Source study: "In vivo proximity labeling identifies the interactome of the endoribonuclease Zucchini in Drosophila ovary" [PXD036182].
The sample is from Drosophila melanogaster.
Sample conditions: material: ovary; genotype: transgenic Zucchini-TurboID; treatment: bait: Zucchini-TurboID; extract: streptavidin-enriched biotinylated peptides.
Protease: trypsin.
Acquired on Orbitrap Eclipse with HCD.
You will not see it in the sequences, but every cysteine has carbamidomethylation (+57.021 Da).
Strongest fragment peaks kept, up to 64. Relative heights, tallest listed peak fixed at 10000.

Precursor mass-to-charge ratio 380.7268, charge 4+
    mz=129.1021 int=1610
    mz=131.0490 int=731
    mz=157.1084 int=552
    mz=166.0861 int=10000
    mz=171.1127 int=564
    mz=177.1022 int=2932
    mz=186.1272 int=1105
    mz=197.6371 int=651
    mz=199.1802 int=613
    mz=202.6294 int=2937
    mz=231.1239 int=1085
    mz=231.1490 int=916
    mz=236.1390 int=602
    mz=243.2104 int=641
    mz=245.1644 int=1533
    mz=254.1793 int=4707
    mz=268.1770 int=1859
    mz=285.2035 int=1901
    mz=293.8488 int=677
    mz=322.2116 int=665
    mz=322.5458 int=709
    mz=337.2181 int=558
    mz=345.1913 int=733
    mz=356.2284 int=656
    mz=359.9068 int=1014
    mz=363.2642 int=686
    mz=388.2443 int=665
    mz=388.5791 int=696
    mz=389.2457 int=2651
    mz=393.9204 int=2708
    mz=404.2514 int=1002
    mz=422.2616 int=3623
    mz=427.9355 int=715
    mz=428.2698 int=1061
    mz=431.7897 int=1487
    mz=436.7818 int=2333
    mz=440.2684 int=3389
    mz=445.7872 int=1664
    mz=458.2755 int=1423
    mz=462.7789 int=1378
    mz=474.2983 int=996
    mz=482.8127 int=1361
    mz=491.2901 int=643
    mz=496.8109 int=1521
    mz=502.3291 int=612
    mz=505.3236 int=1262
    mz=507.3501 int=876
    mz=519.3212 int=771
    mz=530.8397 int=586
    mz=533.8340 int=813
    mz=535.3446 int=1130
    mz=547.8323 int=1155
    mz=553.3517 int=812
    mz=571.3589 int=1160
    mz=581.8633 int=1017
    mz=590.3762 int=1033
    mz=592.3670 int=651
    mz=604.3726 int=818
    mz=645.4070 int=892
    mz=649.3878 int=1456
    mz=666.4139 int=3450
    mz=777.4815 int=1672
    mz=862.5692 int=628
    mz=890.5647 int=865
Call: RKHLGGKILGFFF [high]
Elemental formula: C75H114N20O14
Calculated mass: 1518.8823 Da
Precursor error: -2.8 ppm
Explained intensity: 41%
Precursor neutral mass: 1518.878 Da
Annotation: y1 at 166.0861; b3-H2O++ at 202.6294; b4++ at 268.1770; b2 at 285.2035; int(LGGK) at 356.2284; b7++ at 389.2457; b3-H2O at 404.2514; b3 at 422.2616; b8-H2O++ at 436.7818; b8++ at 445.7872; b9++ at 502.3291; a4 at 507.3501; b10++ at 530.8397; b4 at 535.3446; b5 at 592.3670; b11++ at 604.3726; b6 at 649.3878; b7 at 777.4815; a8 at 862.5692; b8 at 890.5647